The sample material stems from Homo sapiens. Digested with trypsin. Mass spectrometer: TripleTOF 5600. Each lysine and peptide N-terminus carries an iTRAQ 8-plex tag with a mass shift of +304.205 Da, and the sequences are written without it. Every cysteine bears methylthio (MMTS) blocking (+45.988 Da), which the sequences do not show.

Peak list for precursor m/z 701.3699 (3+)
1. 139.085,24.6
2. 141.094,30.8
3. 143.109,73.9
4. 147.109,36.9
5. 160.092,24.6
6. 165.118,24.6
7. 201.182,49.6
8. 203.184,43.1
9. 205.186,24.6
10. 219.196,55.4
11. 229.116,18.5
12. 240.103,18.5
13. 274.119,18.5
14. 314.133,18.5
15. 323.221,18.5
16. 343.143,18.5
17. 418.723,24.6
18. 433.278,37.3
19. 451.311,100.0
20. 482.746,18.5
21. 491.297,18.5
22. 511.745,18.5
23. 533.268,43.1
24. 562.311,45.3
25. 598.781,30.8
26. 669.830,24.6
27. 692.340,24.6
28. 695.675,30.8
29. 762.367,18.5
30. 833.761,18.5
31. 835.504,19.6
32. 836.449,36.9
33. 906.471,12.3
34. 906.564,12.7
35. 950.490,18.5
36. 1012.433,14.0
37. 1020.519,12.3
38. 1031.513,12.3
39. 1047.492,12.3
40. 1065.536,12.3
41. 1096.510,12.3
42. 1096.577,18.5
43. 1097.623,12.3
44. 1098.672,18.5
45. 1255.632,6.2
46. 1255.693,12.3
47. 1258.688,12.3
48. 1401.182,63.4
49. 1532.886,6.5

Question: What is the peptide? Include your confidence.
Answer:
#1 REMDQTMAANAQK - 99%

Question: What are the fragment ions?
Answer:
m/z 418.723: b4²⁺
m/z 451.311: y1
m/z 482.746: b5²⁺
m/z 533.268: b6²⁺
m/z 598.781: b7²⁺
m/z 669.830: b9²⁺
m/z 762.367: b11²⁺
m/z 835.504: y5
m/z 1065.536: b6

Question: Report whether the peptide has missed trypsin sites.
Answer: It contains 1, located after R1.

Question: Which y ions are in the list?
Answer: y1 and y5.

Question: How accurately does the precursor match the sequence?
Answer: The calculated m/z is 701.3696, so the error is +0.4 ppm.